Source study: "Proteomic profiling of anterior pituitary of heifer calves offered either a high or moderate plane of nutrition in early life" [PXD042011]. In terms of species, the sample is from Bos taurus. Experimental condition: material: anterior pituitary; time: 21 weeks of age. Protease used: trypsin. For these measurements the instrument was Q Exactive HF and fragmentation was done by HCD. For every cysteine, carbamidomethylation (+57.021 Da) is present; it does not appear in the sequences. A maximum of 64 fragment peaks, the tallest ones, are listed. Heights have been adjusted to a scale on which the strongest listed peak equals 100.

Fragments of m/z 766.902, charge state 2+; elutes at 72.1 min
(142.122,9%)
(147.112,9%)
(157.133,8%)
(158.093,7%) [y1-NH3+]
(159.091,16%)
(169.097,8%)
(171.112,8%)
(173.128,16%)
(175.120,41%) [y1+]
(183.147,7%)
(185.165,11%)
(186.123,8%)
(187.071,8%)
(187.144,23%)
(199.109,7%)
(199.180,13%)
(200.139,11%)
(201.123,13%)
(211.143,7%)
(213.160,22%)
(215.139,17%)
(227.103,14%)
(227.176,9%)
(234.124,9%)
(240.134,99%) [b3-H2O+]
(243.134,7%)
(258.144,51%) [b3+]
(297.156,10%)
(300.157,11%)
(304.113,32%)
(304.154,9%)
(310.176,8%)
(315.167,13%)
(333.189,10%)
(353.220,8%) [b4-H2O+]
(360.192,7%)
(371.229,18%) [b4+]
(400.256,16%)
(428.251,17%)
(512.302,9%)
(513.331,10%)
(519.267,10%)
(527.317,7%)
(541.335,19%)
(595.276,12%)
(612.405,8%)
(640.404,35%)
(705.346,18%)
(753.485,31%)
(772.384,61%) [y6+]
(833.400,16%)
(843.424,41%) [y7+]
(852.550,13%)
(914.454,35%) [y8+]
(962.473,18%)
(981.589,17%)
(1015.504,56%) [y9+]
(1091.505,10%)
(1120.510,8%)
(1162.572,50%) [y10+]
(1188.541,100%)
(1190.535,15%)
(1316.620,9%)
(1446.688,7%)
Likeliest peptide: GSLLFTAAPLEEER
Estimated confidence: confident
Mods: none | Formula: C68H109N17O23 | Monoisotopic mass: 1531.7882 Da | Intensity explained: 38% | Bonds covered: 7 of 13 | Protein match: Biliverdin reductase A (BLVRA, A0AAA9T1Q1) | Taxon: Bos taurus | Neutral mass: 1531.789 Da | Residues the ladder does not order: G1-L3, P9-E13